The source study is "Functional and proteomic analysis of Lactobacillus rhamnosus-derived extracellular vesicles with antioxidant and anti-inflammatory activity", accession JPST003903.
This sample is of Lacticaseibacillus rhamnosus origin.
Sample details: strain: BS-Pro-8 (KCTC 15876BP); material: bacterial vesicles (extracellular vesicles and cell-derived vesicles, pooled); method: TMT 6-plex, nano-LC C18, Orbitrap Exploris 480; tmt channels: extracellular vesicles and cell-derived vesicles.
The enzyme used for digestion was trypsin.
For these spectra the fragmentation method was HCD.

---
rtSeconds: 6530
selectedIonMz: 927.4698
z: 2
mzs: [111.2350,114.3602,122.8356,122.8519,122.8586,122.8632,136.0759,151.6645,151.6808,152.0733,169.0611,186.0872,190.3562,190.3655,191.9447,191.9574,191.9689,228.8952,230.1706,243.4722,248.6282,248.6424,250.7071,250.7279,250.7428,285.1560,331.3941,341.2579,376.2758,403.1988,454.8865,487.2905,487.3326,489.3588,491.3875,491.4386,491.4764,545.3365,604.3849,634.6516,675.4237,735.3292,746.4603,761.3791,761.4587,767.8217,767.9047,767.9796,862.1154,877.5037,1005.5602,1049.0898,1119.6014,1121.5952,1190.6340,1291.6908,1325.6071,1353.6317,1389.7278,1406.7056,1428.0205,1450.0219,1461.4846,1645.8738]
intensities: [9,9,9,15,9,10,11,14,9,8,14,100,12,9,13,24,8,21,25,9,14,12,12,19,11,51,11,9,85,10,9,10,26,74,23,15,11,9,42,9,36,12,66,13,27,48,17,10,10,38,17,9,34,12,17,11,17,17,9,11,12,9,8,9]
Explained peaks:
  376.2758 y1 +K[+229.1629]
  489.3588 y2 +I
  604.3849 y3 +D
  675.4237 y4 +A
  746.4603 y5 +A
  877.5037 y6 +M
  1005.5602 y7 +Q
  1119.6014 y8 +N
  1190.6340 y9 +A
  1291.6908 y10 +T
  1406.7056 y11 +D
  186.0872 b2 +AN
  285.1560 b3 +V
  735.3292 b7
  169.0611 b2-NH3
  136.0759 Imm-Y
  230.1706 intact tag
Best match: ANVYDTANQMAADIK[+229.1629]
P(correct): 0.99
Modified residues: a TMT 6/10/11-plex tag on K15
Calculated monoisotopic mass: 1852.9192 Da
Precursor mass error: +3.2 ppm
Cleavages seen: 13 of 14
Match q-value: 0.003
Taxon: Lacticaseibacillus rhamnosus
Residues the ladder does not order: A1-N2